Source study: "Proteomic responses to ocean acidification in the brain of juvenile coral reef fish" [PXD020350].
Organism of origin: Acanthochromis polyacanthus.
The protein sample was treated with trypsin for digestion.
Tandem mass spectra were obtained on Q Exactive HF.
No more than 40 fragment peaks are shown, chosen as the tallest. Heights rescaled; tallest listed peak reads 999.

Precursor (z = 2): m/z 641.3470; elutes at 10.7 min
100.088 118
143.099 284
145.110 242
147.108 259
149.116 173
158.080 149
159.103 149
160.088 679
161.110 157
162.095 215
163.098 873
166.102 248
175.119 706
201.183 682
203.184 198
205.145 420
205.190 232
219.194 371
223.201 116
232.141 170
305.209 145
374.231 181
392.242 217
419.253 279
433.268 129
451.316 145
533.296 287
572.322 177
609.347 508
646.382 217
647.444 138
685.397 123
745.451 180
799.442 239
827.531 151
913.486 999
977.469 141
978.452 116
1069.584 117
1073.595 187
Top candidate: [iTRAQ8plex]-NNIVNTM[Oxidation]R
Estimated confidence: very strong
Other possibilities: n/a
Modifications: an iTRAQ 8-plex tag on the N-terminus and oxidation on M7
Chemical formula: C45[13C]7H92N17[15N]O17S
Calculated monoisotopic mass: 1280.6814 Da
Mass error: -1.5 ppm
Intensity explained: 23%
Peaks accounted for: y(1) 175.119; b(1) 419.253; b(2) 533.296; b(3) 646.382; b(4) 745.451; y(6)-64 685.397; y(7)-64 799.442; parent-64(2+) 609.347